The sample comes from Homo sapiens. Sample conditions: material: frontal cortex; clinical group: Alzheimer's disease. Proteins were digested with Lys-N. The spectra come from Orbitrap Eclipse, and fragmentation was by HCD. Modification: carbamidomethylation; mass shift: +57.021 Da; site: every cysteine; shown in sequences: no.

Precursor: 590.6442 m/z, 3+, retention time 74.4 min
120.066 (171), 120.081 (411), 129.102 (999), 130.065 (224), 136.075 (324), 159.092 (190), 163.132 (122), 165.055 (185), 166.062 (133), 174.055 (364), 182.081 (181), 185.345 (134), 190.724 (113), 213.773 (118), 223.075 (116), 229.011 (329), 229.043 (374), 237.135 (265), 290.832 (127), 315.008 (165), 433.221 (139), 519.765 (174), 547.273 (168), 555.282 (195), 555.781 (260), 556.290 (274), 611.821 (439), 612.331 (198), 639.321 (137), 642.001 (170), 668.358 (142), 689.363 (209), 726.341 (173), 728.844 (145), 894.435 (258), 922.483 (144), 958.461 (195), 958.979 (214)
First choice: KNGGLGHM[Oxidation]NIALLSDLT
Estimated probability: 0.90
Modifications: oxidation on M8
Molecular formula: C75H128N22O25S
Theoretical neutral mass: 1768.9142 Da
Mass error: -1.9 ppm
Explained intensity: 16%
Cleavages seen: 5 of 16
Taxon: Homo sapiens
Peak labels: y1 (120.066); b10++ (519.765); b11++ (555.282); b12++ (611.821); b13++ (668.358); b11++ isotope (555.781)